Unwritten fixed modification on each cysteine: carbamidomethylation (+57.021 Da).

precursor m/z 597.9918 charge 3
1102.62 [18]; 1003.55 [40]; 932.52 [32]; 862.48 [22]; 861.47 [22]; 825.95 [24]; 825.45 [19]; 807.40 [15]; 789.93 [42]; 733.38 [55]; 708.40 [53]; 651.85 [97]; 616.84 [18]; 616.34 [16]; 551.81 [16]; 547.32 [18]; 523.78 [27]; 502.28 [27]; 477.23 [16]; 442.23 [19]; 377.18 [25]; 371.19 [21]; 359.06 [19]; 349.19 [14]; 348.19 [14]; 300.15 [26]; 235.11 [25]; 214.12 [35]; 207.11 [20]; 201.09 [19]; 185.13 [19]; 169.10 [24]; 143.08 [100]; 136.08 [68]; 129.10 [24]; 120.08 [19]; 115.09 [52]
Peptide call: AAAYIAEVAAKGETIASR (confidence 0.99)
Modifications: none; Elemental formula: C78H130N22O26; Share of listed intensity explained: 87%; Bond coverage: 11 of 17; Precursor neutral mass: 1790.954 Da
Explained peaks: 143.08 = b2, 651.85 = y13(2+), 136.08 = immonium Y, 733.38 = y7, 708.40 = y14(2+), 115.09 = a2, 789.93 = y15(2+), 1003.55 = y10, 214.12 = b3, 932.52 = y9, 502.28 = y10(2+), 300.15 = int. AEV, 235.11 = int. AY, 377.18 = b4, 825.95 = y16(2+) 13C, 862.48 = y8 13C, 861.47 = y8, 371.19 = int. AEVA, 207.11 = int. AY-CO, 201.09 = int. AE, 825.45 = y16(2+), 185.13 = int. IA, 616.84 = y12(2+) 13C, 1102.62 = y11, 547.32 = y5, 616.34 = y12(2+), 477.23 = int. YIAE, 551.81 = y11(2+), 348.19 = int. AYI, 349.19 = a4

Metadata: Metaproteomic analysis of biological traces recovered from historical garments to identify proteins from humans, microbes and other organisms. Thirteen textile samples were analysed. Experimental condition: material: biological traces on historical clothing; extract: SDS-PAGE single band, trypsin digest. The digestion used trypsin. MS instrument: Orbitrap Astral.